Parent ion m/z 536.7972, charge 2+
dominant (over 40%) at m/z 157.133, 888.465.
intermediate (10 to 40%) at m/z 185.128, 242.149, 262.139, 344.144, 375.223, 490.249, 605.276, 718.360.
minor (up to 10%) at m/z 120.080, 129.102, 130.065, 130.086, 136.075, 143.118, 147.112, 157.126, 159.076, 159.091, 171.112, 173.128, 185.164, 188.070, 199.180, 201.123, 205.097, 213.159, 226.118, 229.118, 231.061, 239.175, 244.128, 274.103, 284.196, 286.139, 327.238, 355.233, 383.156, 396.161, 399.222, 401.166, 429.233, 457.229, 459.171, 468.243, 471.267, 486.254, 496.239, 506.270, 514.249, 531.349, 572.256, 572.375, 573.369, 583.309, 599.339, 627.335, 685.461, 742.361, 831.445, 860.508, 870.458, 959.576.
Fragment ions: 147.112 = y1 +K | 262.139 = y2 +D | 375.223 = y3 +L | 490.249 = y4 +D | 605.276 = y5 +D | 718.360 = y6 +L | 831.445 = y7 +L | 888.465 = y8 +G | 185.128 = b2 +AI | 242.149 = b3 +G | 355.233 = b4 +L | 129.102 = y1-H2O | 130.086 = y1-NH3 | 244.128 = y2-H2O | 870.458 = y8-H2O | 157.133 = a2 | 327.238 = a4 | 143.118 = IG-CO internal | 171.112 = IG internal | 201.123 = LD-CO internal | 229.118 = LD internal | 231.061 = DD internal | 284.196 = IGL internal | 344.144 = LDD internal | 399.222 = GLLD internal | 457.229 = LLDD internal | 459.171 = DDLD internal
Likeliest peptide: AIGLLDDLDK (almost certain, 99%)
Modified residues: none; Matched intensity: 78%; Backbone bonds with an ion: 8 of 9; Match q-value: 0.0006; Source protein: Nop domain-containing protein (AXG93_3105s1200, A0A176WKQ4); Termini: one end was not made by the enzyme

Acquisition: Source species: Marchantia polymorpha. enzyme=trypsin. MS2 spectra: HCD, acquired on Orbitrap Exploris 480.